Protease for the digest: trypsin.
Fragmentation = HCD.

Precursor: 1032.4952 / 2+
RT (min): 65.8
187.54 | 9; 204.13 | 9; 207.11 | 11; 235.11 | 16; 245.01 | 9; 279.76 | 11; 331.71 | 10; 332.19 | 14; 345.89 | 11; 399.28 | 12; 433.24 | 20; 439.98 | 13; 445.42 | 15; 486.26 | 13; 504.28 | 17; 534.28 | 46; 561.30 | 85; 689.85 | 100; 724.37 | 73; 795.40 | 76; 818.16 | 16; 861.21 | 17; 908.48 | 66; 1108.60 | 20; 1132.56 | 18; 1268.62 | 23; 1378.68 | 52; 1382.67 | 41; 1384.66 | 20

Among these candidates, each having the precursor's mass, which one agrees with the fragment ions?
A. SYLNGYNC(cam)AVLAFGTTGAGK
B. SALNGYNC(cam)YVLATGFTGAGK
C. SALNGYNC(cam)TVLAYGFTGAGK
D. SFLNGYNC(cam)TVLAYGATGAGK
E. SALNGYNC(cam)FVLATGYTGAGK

Option D. b and y ions that find a matching peak: 4 for A, 3 for B, 3 for C, 12 for D and 3 for E.

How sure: 0.99
Annotation:
m/z 204.13: y2
m/z 207.11: a2
m/z 235.11: b2
m/z 332.19: y4
m/z 433.24: y5
m/z 504.28: y6
m/z 561.30: y7
m/z 724.37: y8
m/z 795.40: y9
m/z 908.48: y10
m/z 1108.60: y12
m/z 1268.62: y13
m/z 1382.67: y14